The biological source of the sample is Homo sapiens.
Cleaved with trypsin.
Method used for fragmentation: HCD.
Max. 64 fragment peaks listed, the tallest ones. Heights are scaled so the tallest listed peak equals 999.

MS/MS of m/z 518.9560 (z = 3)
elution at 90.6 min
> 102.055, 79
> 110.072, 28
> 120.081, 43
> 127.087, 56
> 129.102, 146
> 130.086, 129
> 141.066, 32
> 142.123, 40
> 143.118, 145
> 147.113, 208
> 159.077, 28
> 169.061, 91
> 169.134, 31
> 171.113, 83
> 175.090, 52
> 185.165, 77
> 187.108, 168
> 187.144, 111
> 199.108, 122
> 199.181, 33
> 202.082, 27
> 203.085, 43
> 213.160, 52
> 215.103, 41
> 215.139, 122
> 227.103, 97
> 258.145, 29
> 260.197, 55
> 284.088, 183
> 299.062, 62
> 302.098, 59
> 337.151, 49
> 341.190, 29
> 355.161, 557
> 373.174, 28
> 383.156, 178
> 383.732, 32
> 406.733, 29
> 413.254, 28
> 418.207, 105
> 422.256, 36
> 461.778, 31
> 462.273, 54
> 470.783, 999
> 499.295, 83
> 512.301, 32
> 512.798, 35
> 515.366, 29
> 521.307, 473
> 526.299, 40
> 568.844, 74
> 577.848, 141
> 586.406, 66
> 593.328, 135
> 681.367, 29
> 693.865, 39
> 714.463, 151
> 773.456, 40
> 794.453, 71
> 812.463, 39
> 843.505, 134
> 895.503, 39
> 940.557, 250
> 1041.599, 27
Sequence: EGDVLTPEQARVLK, confident, 99%
Modifications: none
Molecular formula: C67H115N19O23
Share of listed intensity explained: 80%
Cleavages seen: 10 of 13
Source protein: mRNA turnover protein 4 homolog (MRTO4, Q9UKD2)
Position in protein: 178-191
Ion assignments: a1 102.06, y1-H2O 129.10, y1-NH3 130.09, y1 147.11, a2 159.08, b2-H2O 169.06, int. TP-CO 171.11, int. VL-CO 185.17, int. DV-CO 187.11, int. LT-CO 187.14, int. TP 199.11, int. VL 213.16, int. DV 215.10, int. LT 215.14, int. PE 227.10, y2 260.20, b3-H2O 284.09, b3 302.10, int. PEQ-H2O 337.15, int. PEQ 355.16, b4-H2O 383.16, y7-H2O²⁺ 413.25, y7²⁺ 422.26, y8-H2O²⁺ 461.78, y8-NH3²⁺ 462.27, y8²⁺ 470.78, y9-H2O²⁺ 512.30, y9-NH3²⁺ 512.80, y4 515.37, y9²⁺ 521.31, y10-H2O²⁺ 568.84, y10²⁺ 577.85, y5 586.41, int. PEQARV 681.37, y6 714.46, y7 843.51, y8 940.56, y9 1041.60